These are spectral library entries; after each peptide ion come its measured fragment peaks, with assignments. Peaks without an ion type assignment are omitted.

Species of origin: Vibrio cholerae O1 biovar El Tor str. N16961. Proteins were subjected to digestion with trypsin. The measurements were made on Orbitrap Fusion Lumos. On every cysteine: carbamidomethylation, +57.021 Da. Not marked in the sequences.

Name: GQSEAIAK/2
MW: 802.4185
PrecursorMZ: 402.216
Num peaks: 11
129.102 44 y1-H2O
130.086 18 y1-NH3
147.113 35 y1
169.061 66 b2-NH3
186.088 40 b2
218.149 79 y2
288.117 58 internal-SEA
331.235 21 y3
531.319 14 y5
618.348 100 y6
729.380 20 y7-NH3
ID confidence: firm, 99%

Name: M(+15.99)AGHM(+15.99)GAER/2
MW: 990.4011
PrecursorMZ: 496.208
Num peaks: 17
175.118 18 y1
191.084 17 a2
219.079 14 b2
326.661 12 y6-CH4SO++
355.172 9 y7-CH4SO++
358.662 10 y6++
387.171 17 y7++
413.159 11 b4
422.688 11 y8++
464.209 100 precursor-CH4SO++
487.202 11 precursor-H2O++
515.260 24 y5-CH4SO
579.254 14 y5
652.312 8 y6-CH4SO
709.337 15 y7-CH4SO
716.317 7 y6
773.336 17 y7
ID confidence: firm, 99%

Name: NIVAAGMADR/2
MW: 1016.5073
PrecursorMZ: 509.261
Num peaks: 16
143.118 3 internal-VA-CO
171.113 3 internal-VA
175.119 14 y1
200.140 100 a2
211.108 4 b2-NH3
228.135 44 b2
310.177 2 b3-NH3
327.203 15 b3
361.184 3 y3
398.242 3 b4
492.225 3 y4
549.246 19 y5
620.282 27 y6
691.320 68 y7
773.356 2 y8-NH3
790.386 98 y8
ID confidence: firm, 99%

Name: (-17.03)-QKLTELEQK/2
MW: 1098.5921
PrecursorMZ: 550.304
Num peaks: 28
129.103 79 y1-H2O
130.087 12 y1-NH3
147.113 23 y1
222.124 22 b2-H2O
240.134 85 b2
257.161 18 y2-H2O
258.144 32 y2-NH3
275.172 30 y2
325.224 11 a3
335.208 37 b3-H2O
344.182 10 internal-LTE
353.219 52 b3
386.204 20 y3-H2O
404.215 16 y3
436.256 9 b4-H2O
454.267 15 b4
473.226 8 internal-TELE
517.299 40 y4
541.298 18 precursor-H2O++
565.299 10 b5-H2O
583.310 13 b5
628.331 9 y5-H2O
646.341 43 y5
696.392 9 b6
747.389 100 y6
825.436 10 b7
842.463 9 y7-H2O
860.473 64 y7
ID confidence: firm, 99%

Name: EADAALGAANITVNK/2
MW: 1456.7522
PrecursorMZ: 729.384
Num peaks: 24
129.103 13 y1-H2O
147.113 11 y1
173.093 10 a2
183.077 13 b2-H2O
187.071 10 internal-AD
215.139 12 internal-IT
228.135 13 internal-NI
258.109 27 internal-ADA
261.156 28 y2
298.104 31 b3-H2O
316.114 20 b3
329.146 11 internal-ADAA
360.225 14 y3
369.141 43 b4-H2O
387.152 21 b4
440.178 22 b5-H2O
458.190 26 b5
461.272 34 y4
688.400 11 y6
759.440 20 y7
830.475 21 y8
887.495 100 y9
1000.579 55 y10
1071.617 29 y11
ID confidence: firm, 99%

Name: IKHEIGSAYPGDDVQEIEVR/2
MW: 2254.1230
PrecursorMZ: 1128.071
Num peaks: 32
110.071 18 imm(H)
175.119 12 y1
239.114 13 internal-HE-CO
249.096 7 internal-HE-H2O
267.109 37 internal-HE
274.188 24 y2
361.235 18 b3-H2O
362.183 14 internal-HEI-H2O
379.245 7 b3
380.192 13 internal-HEI
508.288 19 b4
516.314 14 y4
621.373 12 b5
818.448 8 b8-H2O
836.457 15 b8
872.477 31 y7
971.530 8 a9
981.512 7 b9-H2O
987.508 23 y8
999.535 23 b9
1007.472 23 y18++
1102.556 9 y9
1119.559 8 precursor-NH3++
1159.542 10 y10
1256.610 100 y11
1419.663 31 y12
1490.708 13 y13
1577.758 9 y14
1634.765 54 y15
1747.847 17 y16
1876.908 6 y17
1877.914 12 y17 iso1
ID confidence: firm, 99%